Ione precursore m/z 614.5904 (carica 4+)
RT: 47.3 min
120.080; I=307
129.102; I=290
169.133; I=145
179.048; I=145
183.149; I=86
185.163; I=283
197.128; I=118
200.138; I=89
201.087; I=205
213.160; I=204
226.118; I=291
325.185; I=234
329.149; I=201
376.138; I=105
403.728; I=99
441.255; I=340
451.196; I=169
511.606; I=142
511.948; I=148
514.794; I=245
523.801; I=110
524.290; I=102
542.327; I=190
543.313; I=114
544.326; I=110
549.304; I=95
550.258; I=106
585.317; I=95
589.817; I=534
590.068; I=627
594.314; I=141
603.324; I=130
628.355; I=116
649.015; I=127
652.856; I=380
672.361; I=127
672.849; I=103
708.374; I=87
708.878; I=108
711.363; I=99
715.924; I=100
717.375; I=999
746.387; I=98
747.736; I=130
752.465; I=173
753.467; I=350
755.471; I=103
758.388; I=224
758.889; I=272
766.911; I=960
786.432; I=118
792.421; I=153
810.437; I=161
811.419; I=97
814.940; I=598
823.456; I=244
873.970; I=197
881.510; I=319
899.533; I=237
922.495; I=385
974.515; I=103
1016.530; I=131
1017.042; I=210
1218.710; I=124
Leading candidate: VPQVSTPTLVEVSRNLGKVGSKC(+57.02) (99%)
Modifications: carbamidomethylation on C23; Mass error: +2.5 ppm; Intensity explained: 63%; Bond coverage: 15 of 22; Measured neutral mass: 2454.332 Da
Assignments:
717.38 → y13^2
766.91 → y14^2
590.07 → y22^4+i
814.94 → y15-NH3^2
589.82 → y22^4
922.50 → y17^2
652.86 → y12^2
441.26 → internal RNLG
226.12 → internal PQ
185.16 → internal LV-CO
758.89 → y14-NH3^2+i
823.46 → y15^2
325.19 → b3
758.39 → y14-NH3^2
213.16 → internal LV
873.97 → y16^2
451.20 → y4
810.44 → b8
792.42 → b8-H2O
179.05 → y1
169.13 → a2
511.61 → y14^3
594.31 → b6-H2O
1016.53 → y19^2
603.32 → y11^2
649.02 → y18^3
197.13 → b2
708.88 → y13-NH3^2
550.26 → y5
549.30 → y15^3
708.37 → y13-H2O^2

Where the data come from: Organism: Homo sapiens. MS/MS fragmentation: HCD.